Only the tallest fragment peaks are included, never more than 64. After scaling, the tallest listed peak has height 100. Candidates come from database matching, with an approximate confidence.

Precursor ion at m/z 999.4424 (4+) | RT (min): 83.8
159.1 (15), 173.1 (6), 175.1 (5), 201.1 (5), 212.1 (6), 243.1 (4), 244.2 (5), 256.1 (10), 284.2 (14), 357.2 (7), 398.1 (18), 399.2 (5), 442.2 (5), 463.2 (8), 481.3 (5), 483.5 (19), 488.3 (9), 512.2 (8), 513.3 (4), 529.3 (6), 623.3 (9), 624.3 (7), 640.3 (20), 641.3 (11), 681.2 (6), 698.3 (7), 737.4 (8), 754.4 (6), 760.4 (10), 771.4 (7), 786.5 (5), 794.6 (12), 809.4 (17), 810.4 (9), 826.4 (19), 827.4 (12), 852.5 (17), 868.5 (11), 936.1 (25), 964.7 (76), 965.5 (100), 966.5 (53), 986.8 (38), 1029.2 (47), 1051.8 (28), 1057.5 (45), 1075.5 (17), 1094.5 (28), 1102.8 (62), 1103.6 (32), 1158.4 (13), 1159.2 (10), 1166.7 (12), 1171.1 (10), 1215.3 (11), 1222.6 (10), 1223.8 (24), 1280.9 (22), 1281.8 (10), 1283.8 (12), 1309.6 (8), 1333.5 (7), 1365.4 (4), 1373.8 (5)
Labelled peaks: 175.1 -> y1 | 488.3 -> y5 | 771.4 -> y7 | 868.5 -> y8 | 965.5 -> y9 | 483.5 -> y9 2+ | 1094.5 -> y10 | 737.4 -> y13 2+ | 794.6 -> y14 2+ | 936.1 -> y16 2+ | 964.7 -> y17 2+ | 1029.2 -> y18 2+ | 1102.8 -> y19 2+ | 1166.7 -> y20 2+ | 1223.8 -> y21 2+ | 1280.9 -> y22 2+ | 986.8 -> y25 3+ | 1057.5 -> y27 3+ | 284.2 -> b3 | 698.3 -> b6 | 826.4 -> b7 | 357.2 -> y3-NH3 | 754.4 -> y7-NH3 | 681.2 -> b6-NH3 | 809.4 -> b7-NH3 | 1309.6 -> b22-H2O 2+ | 256.1 -> a3 | 442.2 -> a4 | 159.1 -> Imm-W | 810.4 -> b7-NH3 isotope | 827.4 -> b7 isotope | 966.5 -> y9 isotope
Proposed sequence: DAPWNNQPDPNWNNQFEGPWNNQHEPPPWGGAQR
Confidence in the match: near certain
PTMs: none
Formula: C178H236N54O54
Monoisotopic mass: 3993.7381 Da
Error: +0.6 ppm
Matched intensity: 69%
From protein: Calcium homeostasis endoplasmic reticulum protein (Cherp, Q8CGZ0)
Location: 486-519
Protein's organism: Mus musculus
Observed mass: 3993.740 Da

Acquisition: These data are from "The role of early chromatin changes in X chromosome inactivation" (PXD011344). Organism of origin: Mus musculus. The sample: strain: TX1072 female embryonic stem cell line or derived clone; material: embryonic stem cell nuclear extract; extract: anti-FLAG immunoprecipitation, on-bead digest. The enzyme used for digestion was trypsin. Fragmentation was carried out by HCD, with Orbitrap Fusion as the instrument. The fragment scans are low resolution (about ±0.5 m/z).